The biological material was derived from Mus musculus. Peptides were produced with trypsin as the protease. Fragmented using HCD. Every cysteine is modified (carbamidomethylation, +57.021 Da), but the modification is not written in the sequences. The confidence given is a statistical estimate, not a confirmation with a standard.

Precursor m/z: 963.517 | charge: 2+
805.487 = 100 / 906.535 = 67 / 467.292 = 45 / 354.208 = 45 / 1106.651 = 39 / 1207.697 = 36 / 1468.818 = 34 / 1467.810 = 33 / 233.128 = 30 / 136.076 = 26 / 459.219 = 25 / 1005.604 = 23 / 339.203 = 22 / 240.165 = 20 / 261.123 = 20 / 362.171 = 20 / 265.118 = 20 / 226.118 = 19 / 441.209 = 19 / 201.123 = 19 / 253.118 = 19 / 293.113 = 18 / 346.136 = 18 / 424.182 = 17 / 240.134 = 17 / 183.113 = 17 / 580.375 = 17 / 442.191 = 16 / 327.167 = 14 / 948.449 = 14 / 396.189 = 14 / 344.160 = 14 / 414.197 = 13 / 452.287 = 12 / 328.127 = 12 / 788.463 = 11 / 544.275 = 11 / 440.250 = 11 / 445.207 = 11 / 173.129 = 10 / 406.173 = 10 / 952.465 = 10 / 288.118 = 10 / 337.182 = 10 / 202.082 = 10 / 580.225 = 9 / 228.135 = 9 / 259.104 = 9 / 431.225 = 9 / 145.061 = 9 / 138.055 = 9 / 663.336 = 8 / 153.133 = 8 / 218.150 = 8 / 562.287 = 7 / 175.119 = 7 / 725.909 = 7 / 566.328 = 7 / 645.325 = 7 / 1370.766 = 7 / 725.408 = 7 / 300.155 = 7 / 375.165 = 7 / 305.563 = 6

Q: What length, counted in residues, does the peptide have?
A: Residue count: 18.

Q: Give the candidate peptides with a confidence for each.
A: LSGSNPYTTVTPQIINSK(+6.02) - 99%

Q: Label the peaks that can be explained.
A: 805.487 y(7), 906.535 y(8), 467.292 y(4), 354.208 y(3), 1106.651 y(10), 1207.697 y(11), 1468.818 y(13) M+1, 1467.810 y(13), 233.128 internal PY-CO, 136.076 Imm-Y, 459.219 b(5), 1005.604 y(9), 339.203 internal PQI, 240.165 y(2), 261.123 internal PY, 362.171 internal PYT, 265.118 internal YT, 226.118 internal PQ, 441.209 b(5)-H2O, 201.123 b(2), 346.136 internal SGSN, 240.134 b(3)-H2O, 183.113 b(2)-H2O, 580.375 y(5), 442.191 b(5)-NH3, 327.167 b(4)-H2O, 344.160 internal PYT-H2O, 452.287 internal PQII, 788.463 y(7)-NH3, 440.250 internal TPQI, 173.129 a(2), 337.182 y(3)-NH3, 202.082 internal SN, 228.135 internal IN, 259.104 internal GSN, 431.225 a(5), 145.061 internal SG, 663.336 internal PYTTVT, 153.133 y(1), 562.287 internal PYTTV, 725.909 y(13)-H2O++ M+1, 566.328 internal PQIIN, 1370.766 y(12), 725.408 y(13)-H2O++, 375.165 internal NPY

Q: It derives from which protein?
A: Alpha-actinin-4 (Actn4, P57780), residues 606 to 623.